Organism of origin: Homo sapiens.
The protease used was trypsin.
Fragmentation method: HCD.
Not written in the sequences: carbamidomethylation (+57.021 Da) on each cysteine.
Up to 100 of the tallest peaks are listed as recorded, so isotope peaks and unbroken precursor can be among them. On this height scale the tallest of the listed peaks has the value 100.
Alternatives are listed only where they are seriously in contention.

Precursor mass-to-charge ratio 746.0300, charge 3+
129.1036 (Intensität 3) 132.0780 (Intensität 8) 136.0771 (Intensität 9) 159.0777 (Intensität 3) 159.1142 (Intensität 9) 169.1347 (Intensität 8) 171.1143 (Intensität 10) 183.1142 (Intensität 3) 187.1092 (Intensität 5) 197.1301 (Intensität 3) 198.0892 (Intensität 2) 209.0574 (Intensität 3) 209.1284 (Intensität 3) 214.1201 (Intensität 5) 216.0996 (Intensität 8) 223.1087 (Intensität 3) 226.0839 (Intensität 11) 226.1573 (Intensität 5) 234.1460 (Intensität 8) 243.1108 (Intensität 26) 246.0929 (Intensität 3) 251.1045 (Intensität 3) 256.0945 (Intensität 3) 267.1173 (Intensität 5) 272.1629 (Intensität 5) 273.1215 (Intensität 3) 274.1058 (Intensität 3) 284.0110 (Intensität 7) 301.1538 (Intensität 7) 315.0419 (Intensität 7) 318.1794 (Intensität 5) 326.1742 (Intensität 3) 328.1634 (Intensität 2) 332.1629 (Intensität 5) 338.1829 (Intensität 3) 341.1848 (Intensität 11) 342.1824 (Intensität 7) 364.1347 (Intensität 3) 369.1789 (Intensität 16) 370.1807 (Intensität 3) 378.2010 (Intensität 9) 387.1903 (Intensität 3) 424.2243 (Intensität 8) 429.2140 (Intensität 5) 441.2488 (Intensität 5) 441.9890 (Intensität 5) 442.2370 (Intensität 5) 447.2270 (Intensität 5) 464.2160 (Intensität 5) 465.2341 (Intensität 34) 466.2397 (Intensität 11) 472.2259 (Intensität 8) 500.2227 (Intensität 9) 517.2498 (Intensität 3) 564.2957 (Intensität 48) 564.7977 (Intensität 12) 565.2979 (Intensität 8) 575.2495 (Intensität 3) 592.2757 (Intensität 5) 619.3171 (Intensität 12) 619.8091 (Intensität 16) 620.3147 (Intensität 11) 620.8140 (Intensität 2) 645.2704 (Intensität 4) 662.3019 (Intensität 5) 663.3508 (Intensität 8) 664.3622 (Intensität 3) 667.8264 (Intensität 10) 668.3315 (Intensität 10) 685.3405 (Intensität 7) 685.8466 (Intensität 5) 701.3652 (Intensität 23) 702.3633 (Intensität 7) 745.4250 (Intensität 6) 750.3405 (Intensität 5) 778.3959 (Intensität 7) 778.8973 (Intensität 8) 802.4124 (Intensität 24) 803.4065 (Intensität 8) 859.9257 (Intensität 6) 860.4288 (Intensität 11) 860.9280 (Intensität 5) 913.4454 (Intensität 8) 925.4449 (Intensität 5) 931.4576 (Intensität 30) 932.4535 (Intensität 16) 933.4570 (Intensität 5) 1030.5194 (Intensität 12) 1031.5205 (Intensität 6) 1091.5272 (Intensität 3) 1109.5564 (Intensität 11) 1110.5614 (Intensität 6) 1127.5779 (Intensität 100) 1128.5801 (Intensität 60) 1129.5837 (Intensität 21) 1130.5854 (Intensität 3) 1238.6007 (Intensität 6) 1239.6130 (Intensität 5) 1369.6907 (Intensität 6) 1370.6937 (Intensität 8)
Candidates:
1. LGTN[Deamidated]MYSVNQPVETHVSGSSK - secure, 98%
Mods: deamidation on N4
Monoisotopic mass: 2235.0478 Da
Error: +9.1 ppm
Protein match: Protein OSCP1 (OSCP1, Q8WVF1)
Taxon: Homo sapiens
Order not fixed by the main ion series: L1-G2, S7-V8, N9-Q10, G18-S19, S20-K21
Labelled peaks:
1127.5779,y11
1128.5801,y11 isotope
564.2957,y6
465.2341,y5
931.4576,y9
243.1108,int NQ
802.4124,y8
701.3652,y7
1129.5837,y11 2nd isotope
369.1789,b4-H2O
932.4535,y9 isotope
619.8091,y12-NH3++
619.3171,y12-H2O++
1030.5194,y10
620.3147,y12-NH3++ isotope
1109.5564,y11-H2O
466.2397,y5 isotope
860.4288,y16++ isotope
171.1143,b2
500.2227,b5-H2O
378.2010,y4
159.1142,int SV-CO
136.0771,Y immonium
169.1347,int PV-CO
913.4454,y9-H2O
663.3508,int PVETHV
778.8973,y15++ isotope
565.2979,y6 isotope
234.1460,y2
1370.6937,y13 isotope
778.3959,y15++
685.3405,y13++
342.1824,y7-H2O++
301.1538,int SVN
702.3633,y7 isotope
859.9257,y16++
1369.6907,y13
1238.6007,y12-NH3
1031.5205,y10 isotope
1110.5614,y11-H2O isotope
429.2140,int SVNQ
685.8466,y13++ isotope
464.2160,int YSVN
933.4570,y9 2nd isotope
187.1092,int SV
214.1201,int VN
272.1629,b3
447.2270,y5-H2O
925.4449,y17++
1239.6130,y12-NH3 isotope
860.9280,y16++ 2nd isotope
256.0945,int GTN[Deamidated]-H2O
387.1903,b4
370.1807,b4-H2O isotope
129.1036,y1-H2O
197.1301,int PV
1130.5854,y11 3rd isotope
274.1058,int GTN[Deamidated]
251.1045,int YS
326.1742,int PVE
223.1087,int YS-CO
159.0777,int GT
338.1829,int THV
620.8140,y12-NH3++ 2nd isotope